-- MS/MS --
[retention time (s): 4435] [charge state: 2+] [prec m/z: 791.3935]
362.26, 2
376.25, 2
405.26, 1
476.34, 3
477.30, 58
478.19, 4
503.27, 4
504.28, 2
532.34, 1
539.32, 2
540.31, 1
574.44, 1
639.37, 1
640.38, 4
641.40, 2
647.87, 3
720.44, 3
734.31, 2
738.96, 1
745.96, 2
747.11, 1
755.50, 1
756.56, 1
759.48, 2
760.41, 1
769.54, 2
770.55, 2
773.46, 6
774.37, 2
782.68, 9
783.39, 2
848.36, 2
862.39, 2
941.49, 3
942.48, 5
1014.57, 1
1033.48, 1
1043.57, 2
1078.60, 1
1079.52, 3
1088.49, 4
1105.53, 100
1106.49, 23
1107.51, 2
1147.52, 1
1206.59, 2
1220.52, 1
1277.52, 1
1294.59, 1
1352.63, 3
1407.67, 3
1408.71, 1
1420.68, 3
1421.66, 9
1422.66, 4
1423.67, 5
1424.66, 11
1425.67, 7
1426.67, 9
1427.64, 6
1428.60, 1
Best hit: [+304.2071]-GDPC[+57.0215]QGNNFLR (very strong)
PTMs: a TMTpro tag on the N-terminus and carbamidomethylation on C4 | Mass error: +2.2 ppm | Matched intensity: 60% | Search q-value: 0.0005 | Protein match: PAN2-PAN3 deadenylation complex catalytic subunit PAN2 (PAN2, Q504Q3) | Residues: 572-582 | Organism: Homo sapiens | Order not fixed by the main ion series: G1-D2, P3-Q5, G6-L10
Peak assignments: [(477.30, "b2"), (478.19, "b2 isotope"), (720.44, "y6"), (782.68, "precursor-H2O^2"), (862.39, "b5"), (1088.49, "y9-NH3"), (1105.53, "y9"), (1106.49, "y9 isotope"), (1407.67, "b10"), (1408.71, "b10 isotope")]

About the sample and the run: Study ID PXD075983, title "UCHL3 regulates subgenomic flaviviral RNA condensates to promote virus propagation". This one is from Homo sapiens. Conditions of this sample: strain: HEK293; material: streptavidin pulldown of cell lysate; extract: biotinylated proteins (BASU proximity labelling, streptavidin enrichment); mixed conditions: ZIKV sfRNA-BoxB or control RNA motif, Zika virus or mock infection. Digestion: trypsin. The mass spectrometer used was Q Exactive HF, with CID as the fragmentation method. The fragment scans are low resolution (about ±0.5 m/z).